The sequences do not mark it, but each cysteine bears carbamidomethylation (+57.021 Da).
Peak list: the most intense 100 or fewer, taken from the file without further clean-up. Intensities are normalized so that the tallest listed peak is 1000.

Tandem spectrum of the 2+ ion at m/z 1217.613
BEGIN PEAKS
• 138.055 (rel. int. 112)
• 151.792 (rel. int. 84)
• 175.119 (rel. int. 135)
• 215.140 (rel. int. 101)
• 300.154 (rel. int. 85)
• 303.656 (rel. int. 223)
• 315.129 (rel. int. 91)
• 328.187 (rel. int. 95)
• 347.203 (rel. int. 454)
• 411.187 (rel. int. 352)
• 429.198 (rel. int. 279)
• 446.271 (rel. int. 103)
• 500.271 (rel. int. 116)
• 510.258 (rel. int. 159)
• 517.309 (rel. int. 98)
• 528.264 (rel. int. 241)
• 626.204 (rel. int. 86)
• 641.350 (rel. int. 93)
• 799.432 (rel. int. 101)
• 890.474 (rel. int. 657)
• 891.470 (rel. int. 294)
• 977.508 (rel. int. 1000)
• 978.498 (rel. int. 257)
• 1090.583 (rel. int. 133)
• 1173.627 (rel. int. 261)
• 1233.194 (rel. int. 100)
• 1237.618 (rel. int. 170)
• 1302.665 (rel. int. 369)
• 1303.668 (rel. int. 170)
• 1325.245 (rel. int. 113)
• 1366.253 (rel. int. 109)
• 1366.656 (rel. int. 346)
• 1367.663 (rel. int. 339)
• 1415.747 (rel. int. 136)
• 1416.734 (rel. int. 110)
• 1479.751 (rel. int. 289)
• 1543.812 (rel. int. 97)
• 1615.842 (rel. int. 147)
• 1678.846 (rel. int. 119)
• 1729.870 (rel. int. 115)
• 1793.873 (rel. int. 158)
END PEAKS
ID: ELADVLDAQIEM(+15.99)LSPFEAVATR (99%)
Theoretical neutral mass: 2433.2097 Da
Matched intensity: 83%
Bond coverage: 14 of 21
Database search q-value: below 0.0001
Protein's organism: Homo sapiens
Observed mass: 2433.211 Da
Order not shown by the fragments: E1-D4, A8-Q9, P15-E17, A20-T21
Ions assigned:
977.508: y9+
890.474: y8+
347.203: y3+
1302.665: y12-CH4SO+
411.187: b4-H2O+
1366.656: y12+
1367.663: y12+ 13C
891.470: y8+ 13C
1479.751: y13+
429.198: b4+
1173.627: y11-CH4SO+
528.264: b5+
1237.618: y11+
1303.668: y12-CH4SO+ 13C
510.258: b5-H2O+
1793.873: y16+
1415.747: y13-CH4SO+
175.119: y1+
1090.583: y10+
1678.846: y15+
500.271: a5+
1729.870: y16-CH4SO+
446.271: y4+
215.140: a2+
517.309: y5+
1543.812: y14-CH4SO+
328.187: int DVL
641.350: b6+
315.129: int DAQ
300.154: int LAD

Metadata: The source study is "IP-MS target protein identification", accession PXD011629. Experimental condition: material: SDS-PAGE gel band of immunoprecipitate; treatment: immunoprecipitation with monoclonal antibody; extract: antibody pull-down, in-gel digest. Digested with trypsin. Fragmentation was done with HCD.